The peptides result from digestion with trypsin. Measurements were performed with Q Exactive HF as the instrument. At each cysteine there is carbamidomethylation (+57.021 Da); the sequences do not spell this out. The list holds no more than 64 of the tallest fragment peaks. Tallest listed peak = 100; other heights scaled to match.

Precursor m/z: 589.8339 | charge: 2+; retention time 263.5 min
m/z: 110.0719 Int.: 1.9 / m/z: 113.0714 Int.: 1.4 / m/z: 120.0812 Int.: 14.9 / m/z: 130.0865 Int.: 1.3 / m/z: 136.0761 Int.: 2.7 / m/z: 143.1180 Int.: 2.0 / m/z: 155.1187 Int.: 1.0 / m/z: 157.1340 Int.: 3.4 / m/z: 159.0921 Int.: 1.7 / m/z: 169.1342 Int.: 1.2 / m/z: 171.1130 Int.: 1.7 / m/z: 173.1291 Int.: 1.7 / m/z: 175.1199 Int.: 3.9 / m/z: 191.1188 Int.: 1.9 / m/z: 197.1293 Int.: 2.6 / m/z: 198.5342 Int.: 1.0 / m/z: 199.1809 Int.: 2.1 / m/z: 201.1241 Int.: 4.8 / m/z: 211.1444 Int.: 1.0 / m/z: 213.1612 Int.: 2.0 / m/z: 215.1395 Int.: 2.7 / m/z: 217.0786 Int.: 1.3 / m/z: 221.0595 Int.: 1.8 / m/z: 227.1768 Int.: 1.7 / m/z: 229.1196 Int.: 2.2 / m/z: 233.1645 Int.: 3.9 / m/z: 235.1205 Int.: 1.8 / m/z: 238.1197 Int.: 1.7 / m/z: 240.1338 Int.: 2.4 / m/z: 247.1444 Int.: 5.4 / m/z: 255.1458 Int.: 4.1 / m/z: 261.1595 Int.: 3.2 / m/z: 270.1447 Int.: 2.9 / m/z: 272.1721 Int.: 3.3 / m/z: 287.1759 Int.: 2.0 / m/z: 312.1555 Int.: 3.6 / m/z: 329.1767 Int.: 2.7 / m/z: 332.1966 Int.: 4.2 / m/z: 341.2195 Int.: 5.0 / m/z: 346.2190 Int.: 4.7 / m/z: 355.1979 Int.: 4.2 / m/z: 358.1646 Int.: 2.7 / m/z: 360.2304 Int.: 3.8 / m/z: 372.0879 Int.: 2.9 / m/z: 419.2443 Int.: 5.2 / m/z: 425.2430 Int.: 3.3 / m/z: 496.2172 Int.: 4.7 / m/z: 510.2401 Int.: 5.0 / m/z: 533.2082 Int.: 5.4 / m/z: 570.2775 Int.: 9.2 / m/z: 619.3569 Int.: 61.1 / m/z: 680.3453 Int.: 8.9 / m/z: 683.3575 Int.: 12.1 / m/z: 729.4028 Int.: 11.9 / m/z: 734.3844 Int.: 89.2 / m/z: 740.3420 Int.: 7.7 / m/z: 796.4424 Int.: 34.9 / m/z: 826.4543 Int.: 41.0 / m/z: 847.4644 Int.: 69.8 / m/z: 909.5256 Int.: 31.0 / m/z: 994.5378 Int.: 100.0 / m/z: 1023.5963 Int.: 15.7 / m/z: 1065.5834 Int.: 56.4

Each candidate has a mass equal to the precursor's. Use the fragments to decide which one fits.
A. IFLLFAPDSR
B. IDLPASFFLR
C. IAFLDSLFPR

Candidate C, IAFLDSLFPR. Totals of matched b and y ions: 3 for A, 3 for B and 9 for C.

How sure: 0.99
Peak identities: 120.08 is imm(F); 157.13 is a2; 173.13 is int(SL-CO); 175.12 is y1; 201.12 is int(SL); 229.12 is int(LD); 233.16 is int(FL-CO); 255.15 is y2-NH3; 261.16 is int(FL); 272.17 is y2; 332.20 is b3; 419.24 is y3; 619.36 is y5; 734.38 is y6; 847.46 is y7; 994.54 is y8; 1065.58 is y9